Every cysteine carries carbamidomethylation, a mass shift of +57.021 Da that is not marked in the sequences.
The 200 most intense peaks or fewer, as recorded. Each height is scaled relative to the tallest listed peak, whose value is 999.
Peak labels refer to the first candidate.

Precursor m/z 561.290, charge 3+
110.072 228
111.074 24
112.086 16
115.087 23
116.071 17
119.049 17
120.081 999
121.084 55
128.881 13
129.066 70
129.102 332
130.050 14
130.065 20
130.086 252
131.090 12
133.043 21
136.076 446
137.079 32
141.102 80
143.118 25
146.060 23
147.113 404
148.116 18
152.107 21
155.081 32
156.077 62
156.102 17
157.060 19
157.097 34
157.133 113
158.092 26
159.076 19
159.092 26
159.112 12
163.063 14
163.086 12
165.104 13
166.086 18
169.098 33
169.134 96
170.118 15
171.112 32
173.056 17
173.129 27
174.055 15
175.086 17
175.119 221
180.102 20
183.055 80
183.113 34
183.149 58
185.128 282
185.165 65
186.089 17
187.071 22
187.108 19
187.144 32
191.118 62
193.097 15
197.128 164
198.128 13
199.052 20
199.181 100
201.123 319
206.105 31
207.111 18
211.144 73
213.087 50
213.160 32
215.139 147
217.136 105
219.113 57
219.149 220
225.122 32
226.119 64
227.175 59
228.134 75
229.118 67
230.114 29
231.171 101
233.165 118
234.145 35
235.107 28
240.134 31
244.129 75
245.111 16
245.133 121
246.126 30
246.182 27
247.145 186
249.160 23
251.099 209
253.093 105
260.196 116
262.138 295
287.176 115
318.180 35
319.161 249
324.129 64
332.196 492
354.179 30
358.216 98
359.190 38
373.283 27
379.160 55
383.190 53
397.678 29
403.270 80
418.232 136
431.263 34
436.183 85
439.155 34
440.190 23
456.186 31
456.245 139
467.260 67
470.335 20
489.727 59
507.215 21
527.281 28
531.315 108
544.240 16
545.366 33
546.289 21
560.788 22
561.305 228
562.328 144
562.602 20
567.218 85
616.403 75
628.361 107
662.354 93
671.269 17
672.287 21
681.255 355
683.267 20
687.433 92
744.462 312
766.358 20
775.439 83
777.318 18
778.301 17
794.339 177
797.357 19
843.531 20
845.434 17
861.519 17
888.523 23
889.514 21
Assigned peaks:
147.113 → y1
262.138 → y2
319.161 → y3
418.232 → y4
531.315 → y5
662.354 → y6
775.439 → y7
888.523 → y8
253.093 → b2
324.129 → b3
439.155 → b4
567.218 → b5
681.255 → b6
794.339 → b7
397.678 → b7^2
129.102 → y1-18
130.086 → y1-17
244.129 → y2-18
245.111 → y2-17
777.318 → b7-17
358.216 → int(LIM)
110.072 → H immonium
111.074 → H immonium iso1
131.090 → y1-17 iso1
148.116 → y1 iso1
Best candidate: DHADQNILIMLVGN[+0.9840]K - almost certain
Modified residues: deamidation on N14
Theoretical neutral mass: 1680.8505 Da
Precursor neutral mass: 1680.848 Da

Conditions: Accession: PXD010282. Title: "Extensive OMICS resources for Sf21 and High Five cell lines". Organisms in this study: Spodoptera frugiperda and Trichoplusia ni. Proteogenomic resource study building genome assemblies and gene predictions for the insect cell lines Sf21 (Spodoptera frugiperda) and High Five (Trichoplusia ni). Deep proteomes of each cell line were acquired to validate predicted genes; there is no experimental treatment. Sample details: strain: Sf21; material: cells; extract: tryptic peptides, high pH reversed-phase prefractionated; method: MaxQuant Andromeda peak list, HCD FTMS. The digestion used trypsin. Charge deconvolution was applied to those fragments whose charge was readable.